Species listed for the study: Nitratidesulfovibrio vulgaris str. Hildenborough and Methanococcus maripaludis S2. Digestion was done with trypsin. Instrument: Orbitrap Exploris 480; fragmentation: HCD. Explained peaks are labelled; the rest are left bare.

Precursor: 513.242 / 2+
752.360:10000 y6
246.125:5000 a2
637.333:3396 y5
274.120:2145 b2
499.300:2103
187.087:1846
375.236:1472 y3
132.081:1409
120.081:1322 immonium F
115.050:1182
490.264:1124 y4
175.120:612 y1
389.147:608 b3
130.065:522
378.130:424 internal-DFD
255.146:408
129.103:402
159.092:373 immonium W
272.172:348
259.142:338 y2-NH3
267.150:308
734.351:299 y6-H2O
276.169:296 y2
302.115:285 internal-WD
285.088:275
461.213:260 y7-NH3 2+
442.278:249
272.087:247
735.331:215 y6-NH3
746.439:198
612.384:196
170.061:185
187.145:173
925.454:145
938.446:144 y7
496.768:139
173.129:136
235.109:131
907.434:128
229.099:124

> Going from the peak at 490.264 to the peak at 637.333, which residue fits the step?
Gap: 147.069 | Match: phenylalanine (F) | Residue mass: 147.068

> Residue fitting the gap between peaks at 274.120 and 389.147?
Taking the difference yields 115.027, in agreement with aspartate (D), residue mass 115.027.

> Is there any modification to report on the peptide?
The answer is no.

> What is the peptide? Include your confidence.
SWDFDVTR
Match probability: 0.99

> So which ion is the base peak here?
The ion y6 accounts for m/z 752.360: the last 6 residues (DFDVTR), charge 1+.

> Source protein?
Aminotransferase, DegT/DnrJ/EryC1/StrS family (DVU_0075, Q72FY8, Nitratidesulfovibrio vulgaris), residues 227 to 234.

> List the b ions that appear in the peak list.
b2 and b3.